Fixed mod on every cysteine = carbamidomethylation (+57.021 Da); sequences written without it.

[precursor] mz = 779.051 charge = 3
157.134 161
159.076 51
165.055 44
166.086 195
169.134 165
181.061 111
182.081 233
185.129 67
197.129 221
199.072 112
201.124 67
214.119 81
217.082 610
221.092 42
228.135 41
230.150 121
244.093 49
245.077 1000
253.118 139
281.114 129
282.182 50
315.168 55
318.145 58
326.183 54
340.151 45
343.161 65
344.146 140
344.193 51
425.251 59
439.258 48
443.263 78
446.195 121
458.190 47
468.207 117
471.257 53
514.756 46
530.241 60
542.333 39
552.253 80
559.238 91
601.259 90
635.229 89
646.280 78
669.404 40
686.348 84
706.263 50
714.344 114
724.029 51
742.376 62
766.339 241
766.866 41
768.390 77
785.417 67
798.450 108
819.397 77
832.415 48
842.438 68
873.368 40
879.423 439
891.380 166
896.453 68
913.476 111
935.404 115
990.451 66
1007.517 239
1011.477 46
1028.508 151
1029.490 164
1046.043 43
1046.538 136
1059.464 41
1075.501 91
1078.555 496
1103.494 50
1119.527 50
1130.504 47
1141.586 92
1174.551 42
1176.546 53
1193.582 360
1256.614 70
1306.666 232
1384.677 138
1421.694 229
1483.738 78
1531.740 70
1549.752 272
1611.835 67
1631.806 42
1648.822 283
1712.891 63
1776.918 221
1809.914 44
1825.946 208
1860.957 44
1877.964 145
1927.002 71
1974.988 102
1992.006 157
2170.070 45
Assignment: DEVNTKVQDLDAKIREAEDF
Assignment confidence: 0.99
Modified residues: none; Elemental formula: C99H159N27O38; Cleavages seen: 15 of 19; Protein match: Glucosidase 2 subunit beta (CELE_ZK1307.8, G5EC87); Observed mass: 2334.131 Da; Order not fixed by the main ion series: D1-E2, R15-E18
Peak annotations:
b2	245.077
a2	217.082
y9	1078.555
y7	879.423
y10	1193.582
y14	1648.822
y13	1549.752
y6	766.339
y8	1007.517
y11	1306.666
y12	1421.694
y15	1776.918
y1	166.086
b9	1029.490
y17	1992.006
y16	1877.964
b3	344.146
y2	281.114
internal TK	230.150
y17-NH3	1974.988
b5	559.238
internal VN	214.119
internal VNTK	443.263
b7-H2O	768.390
y13-H2O	1531.740
b8-H2O	896.453
b14 2+	785.417
internal EVN	343.161
internal VNT	315.168
internal NTK-H2O	326.183
y10-NH3	1176.546
internal KVQD	471.257
internal NTK	344.193
internal QD	244.093
b4	458.190
b9-H2O	1011.477
b19	2170.070
y18 2+	1046.043
y14-NH3	1631.806
internal VQ	228.135
y13-NH3 2+	766.866

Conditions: Organism: Caenorhabditis elegans. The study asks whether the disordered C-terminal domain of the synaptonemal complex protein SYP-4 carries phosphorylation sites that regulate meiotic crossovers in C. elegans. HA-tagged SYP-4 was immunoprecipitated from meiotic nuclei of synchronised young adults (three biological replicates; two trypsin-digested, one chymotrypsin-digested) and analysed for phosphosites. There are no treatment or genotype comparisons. The sample: strain: syp-4::ha(ie29); gfp::cosa-1(meIs8); genotype: HA-tagged SYP-4, GFP-tagged COSA-1; material: meiotic nuclei from germline; time: young adult (48 hours after L1); medium: peptone-enriched nematode growth medium with E. coli OP50; treatment: bait: anti-HA antibody (SYP-4::HA); extract: anti-HA immunoprecipitation, in-gel digestion. Peptides were produced with chymotrypsin as the protease.